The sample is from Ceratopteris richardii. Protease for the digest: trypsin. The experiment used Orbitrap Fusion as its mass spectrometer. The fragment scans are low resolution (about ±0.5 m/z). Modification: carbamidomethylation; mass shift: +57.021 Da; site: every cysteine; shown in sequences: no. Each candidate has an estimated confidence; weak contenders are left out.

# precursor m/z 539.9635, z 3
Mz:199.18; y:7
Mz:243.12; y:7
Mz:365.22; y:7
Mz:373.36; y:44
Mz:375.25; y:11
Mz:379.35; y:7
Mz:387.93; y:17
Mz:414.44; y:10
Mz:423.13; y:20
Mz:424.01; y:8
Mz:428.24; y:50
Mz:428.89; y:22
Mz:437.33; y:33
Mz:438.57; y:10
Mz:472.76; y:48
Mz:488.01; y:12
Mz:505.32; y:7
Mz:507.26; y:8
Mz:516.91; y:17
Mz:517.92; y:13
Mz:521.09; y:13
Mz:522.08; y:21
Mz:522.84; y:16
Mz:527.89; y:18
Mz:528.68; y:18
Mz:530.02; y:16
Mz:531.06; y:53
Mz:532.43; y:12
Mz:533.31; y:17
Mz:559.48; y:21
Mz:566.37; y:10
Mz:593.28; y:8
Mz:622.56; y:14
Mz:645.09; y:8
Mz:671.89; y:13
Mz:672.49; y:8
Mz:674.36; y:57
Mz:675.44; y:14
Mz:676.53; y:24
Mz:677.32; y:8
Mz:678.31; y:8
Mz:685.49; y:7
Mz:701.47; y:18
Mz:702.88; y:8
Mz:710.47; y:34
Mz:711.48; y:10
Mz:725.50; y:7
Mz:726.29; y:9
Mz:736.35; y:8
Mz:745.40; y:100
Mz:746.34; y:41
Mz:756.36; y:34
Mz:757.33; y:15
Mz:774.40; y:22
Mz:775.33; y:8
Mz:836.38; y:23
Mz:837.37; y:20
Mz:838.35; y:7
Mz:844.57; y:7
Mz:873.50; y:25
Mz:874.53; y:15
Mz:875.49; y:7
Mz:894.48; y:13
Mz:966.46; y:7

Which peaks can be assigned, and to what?
y7 = 745.40; y6 = 674.36; y10^2 = 531.06; b8-18^2 = 428.24; b9^2 = 472.76; y7^2 = 373.36; y7+i = 746.34; y13^2 = 710.47; b7-18 = 756.36; b8^2 = 437.33; b8 = 873.50; b7 = 774.40; y5 = 559.48; y13-18^2 = 701.47; b7^2 = 387.93; b8+i = 874.53; b7-18+i = 757.33; b12^2 = 622.56; y6+i = 675.44; b13^2 = 671.89; y3 = 375.25; b7+i = 775.33; b14^2 = 736.35; y8 = 844.57; b2 = 199.18

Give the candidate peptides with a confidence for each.
VVLVM[+15.9949]ESVADALVEK - confident, 99%

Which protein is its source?
NADP-dependent glyceraldehyde-3-phosphate dehydrogenase (KP509_10G088600, A0A8T2U1G0), residues 303 to 317; the same sequence is also encoded elsewhere (other genes: 1).